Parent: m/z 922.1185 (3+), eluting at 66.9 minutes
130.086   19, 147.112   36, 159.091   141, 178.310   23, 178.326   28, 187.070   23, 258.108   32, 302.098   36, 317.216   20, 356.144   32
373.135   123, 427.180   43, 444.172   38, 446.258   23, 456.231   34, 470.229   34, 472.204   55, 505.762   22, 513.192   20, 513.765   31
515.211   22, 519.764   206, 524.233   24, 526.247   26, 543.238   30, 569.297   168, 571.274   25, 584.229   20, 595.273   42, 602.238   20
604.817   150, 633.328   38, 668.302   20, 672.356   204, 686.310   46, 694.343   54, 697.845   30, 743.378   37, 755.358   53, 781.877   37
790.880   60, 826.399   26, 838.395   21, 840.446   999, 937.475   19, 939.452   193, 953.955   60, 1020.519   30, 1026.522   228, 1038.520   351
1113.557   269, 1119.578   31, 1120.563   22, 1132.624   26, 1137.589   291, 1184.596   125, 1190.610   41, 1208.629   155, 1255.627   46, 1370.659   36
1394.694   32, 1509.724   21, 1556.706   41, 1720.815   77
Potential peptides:
* TPSGSQQGPVVVAGEDAASWPAPEEAVK, toss-up, 55%
* PTSGSQQGPVVVAGEDAASWPAPEEAVK, toss-up, 40%
The peaks leave doubt about the order of one residue pair.
Explained peaks for the first candidate: y1-NH3+ 130.09; y1+ 147.11; immonium W 159.09; int GE 187.07; int AGE 258.11; int GED 302.10; y3+ 317.22; int PEE 356.14; int AGED 373.14; int APEE 427.18; y4+ 446.26; y9++ 513.77; int PAPEE 524.23; int PEEAV 526.25; int PAPEEA 595.27; b7-H2O+ 668.30; y6+ 672.36; b7+ 686.31; y8+ 840.45; b10+ 939.45; b11-H2O+ 1020.52; y9+ 1026.52; b11+ 1038.52; y10+ 1113.56; b12-H2O+ 1119.58; b12-NH3+ 1120.56; b12+ 1137.59; y11+ 1184.60; b13-H2O+ 1190.61; b13+ 1208.63; y12+ 1255.63; y13+ 1370.66; b15+ 1394.69; b16+ 1509.72; y15+ 1556.71; b19-H2O+ 1720.82

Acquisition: Species listed for the study: Yarrowia lipolytica and Rhodotorula toruloides. Conditions of this sample: strain: IFO0880; material: cells; method: label-free data-dependent acquisition, Orbitrap Fusion Lumos. The sample was digested using trypsin. Fragment ions were generated by HCD.